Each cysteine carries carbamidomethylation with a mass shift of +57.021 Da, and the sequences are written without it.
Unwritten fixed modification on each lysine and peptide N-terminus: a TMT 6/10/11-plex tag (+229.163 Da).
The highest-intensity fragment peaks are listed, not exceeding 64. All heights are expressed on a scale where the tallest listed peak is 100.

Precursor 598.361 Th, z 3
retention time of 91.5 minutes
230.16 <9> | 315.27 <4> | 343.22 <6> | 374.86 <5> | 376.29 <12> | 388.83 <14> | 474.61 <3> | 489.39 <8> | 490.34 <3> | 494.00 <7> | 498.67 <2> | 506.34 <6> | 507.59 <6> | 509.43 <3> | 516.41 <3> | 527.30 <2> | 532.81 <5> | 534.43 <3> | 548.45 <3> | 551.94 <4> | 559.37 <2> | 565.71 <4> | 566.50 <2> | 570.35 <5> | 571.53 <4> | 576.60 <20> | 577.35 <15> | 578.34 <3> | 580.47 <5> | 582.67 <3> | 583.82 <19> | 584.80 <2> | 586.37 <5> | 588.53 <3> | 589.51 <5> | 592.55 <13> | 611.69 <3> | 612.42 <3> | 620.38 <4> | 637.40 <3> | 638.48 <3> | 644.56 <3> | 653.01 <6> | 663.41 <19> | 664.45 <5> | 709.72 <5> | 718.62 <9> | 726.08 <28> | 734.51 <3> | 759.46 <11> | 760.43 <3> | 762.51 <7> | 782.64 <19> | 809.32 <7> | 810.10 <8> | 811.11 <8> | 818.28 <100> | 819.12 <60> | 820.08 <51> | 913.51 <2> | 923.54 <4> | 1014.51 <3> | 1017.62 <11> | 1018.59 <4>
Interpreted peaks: 376.29 y1, 489.39 y2, 576.60 y3, 663.41 y4, 762.51 y5, 1017.62 y8, 509.43 y8 2+, 726.08 y11 2+, 343.22 b1, 506.34 b2, 620.38 b3, 388.83 b4 2+, 516.41 b7 2+, 653.01 b10 2+, 559.37 y3-NH3, 759.46 b4-NH3, 315.27 a1, 592.55 p-H2O 3+, 490.34 y2 iso1, 664.45 y4 iso1, 760.43 b4-NH3 iso1, 1018.59 y8 iso1
Possible sequences:
* LYNRPGTVSSLK - 99%
Modifications: only the fixed ones
Intensity explained: 31%
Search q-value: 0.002
Source protein: Protein DEK (Dek, Q7TNV0)
Position in protein: 117-128
Organism: Mus musculus
Residues whose order the peaks leave open: P5-T7

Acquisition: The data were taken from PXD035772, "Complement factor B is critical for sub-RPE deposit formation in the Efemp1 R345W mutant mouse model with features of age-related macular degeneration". Biological source: Mus musculus. The enzyme used for digestion was trypsin. Precursors were fragmented using CID; instrument: Orbitrap Fusion Lumos. Fragments were measured at unit resolution, so match them within 0.5 m/z.